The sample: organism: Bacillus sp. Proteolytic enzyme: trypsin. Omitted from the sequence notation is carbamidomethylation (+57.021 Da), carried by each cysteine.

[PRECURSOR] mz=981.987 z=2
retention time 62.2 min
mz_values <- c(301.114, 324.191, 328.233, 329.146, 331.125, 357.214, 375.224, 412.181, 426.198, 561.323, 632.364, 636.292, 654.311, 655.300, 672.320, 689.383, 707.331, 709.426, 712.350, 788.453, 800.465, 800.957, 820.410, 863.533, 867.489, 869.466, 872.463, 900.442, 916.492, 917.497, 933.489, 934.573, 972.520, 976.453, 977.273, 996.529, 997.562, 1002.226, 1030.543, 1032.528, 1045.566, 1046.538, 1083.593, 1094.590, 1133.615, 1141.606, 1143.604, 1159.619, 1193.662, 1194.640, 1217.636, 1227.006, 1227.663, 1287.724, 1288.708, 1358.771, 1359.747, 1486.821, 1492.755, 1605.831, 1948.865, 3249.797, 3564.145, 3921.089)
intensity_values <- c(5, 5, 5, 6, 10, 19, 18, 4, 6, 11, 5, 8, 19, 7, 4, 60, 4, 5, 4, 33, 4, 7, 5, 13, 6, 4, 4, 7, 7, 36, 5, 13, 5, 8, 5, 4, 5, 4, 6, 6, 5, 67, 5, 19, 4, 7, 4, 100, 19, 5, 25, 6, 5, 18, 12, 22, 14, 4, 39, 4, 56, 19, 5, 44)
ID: VGDQAPDFTVLTNSLEEK [0.60]
Ion assignments:
y7+: 820.410
y8+: 933.489
y10+: 1133.615
y13+: 1492.755